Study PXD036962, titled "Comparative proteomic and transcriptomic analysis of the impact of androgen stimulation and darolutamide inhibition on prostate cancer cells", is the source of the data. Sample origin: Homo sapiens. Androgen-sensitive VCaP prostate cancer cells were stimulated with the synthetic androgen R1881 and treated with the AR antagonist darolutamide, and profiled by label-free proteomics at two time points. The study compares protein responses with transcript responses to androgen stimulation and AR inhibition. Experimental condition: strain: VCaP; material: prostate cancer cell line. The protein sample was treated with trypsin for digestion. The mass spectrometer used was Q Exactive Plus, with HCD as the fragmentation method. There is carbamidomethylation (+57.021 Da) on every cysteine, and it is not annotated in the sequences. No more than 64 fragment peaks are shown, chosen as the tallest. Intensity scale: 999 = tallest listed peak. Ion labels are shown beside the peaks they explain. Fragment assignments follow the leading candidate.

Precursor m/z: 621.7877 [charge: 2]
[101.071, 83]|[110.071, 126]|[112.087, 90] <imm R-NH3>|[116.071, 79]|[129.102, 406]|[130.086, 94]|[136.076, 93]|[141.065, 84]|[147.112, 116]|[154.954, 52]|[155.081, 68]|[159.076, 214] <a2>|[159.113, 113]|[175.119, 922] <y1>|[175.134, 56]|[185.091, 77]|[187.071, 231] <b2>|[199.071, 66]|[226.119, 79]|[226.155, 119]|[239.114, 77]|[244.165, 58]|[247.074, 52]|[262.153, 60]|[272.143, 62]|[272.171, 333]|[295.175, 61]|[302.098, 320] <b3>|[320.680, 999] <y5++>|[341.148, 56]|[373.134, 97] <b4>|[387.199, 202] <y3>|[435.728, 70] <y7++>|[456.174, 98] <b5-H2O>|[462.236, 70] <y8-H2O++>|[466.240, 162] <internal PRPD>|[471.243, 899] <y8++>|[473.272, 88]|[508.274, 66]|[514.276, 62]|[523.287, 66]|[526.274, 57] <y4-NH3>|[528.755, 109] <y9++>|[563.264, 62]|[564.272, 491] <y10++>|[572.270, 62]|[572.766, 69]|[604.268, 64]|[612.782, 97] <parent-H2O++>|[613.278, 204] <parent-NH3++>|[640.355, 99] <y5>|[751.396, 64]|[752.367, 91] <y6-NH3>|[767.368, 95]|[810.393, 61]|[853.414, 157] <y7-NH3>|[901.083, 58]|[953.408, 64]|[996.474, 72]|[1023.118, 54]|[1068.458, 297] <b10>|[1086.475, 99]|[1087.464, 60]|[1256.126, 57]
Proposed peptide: DADATEPRPDR (99%)
PTMs: none
Elemental formula: C49H79N17O21
Error: -2.2 ppm
Intensity explained: 62%
Stretches of unproven order: T5-E6, P7-R8, P9-D10